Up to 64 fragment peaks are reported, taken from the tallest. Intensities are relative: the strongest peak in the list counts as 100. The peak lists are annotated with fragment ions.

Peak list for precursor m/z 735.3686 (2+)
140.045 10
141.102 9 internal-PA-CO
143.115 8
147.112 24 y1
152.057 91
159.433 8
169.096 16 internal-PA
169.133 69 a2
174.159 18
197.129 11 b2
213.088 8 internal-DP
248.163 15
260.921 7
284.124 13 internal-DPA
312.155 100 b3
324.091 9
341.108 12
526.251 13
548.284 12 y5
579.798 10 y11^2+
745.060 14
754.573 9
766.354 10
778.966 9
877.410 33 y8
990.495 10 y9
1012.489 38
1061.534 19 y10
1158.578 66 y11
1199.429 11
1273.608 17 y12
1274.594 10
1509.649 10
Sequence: PVDPAIEAEMQAAK (high, 99%)
Mods: none; Elemental formula: C63H104N16O22S; Error: -0.4 ppm; Explained intensity: 58%; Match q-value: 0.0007; From protein: WW domain-containing protein (tcer-1, Q95PX7); Position in protein: 451-464; Order not shown by the fragments: P1-V2, E7-E9, M10-A13

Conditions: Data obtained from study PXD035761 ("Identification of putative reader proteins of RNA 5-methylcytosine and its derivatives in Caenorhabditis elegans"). The sample under study is from Caenorhabditis elegans. Sample details: material: whole worm lysate, RNA bait pulldown; time: gravid adult; medium: NGM plates with E. coli HB101. Digestion of the proteins employed trypsin. Spectra were acquired on Q Exactive. Charge deconvolution was applied to those fragments whose charge was readable.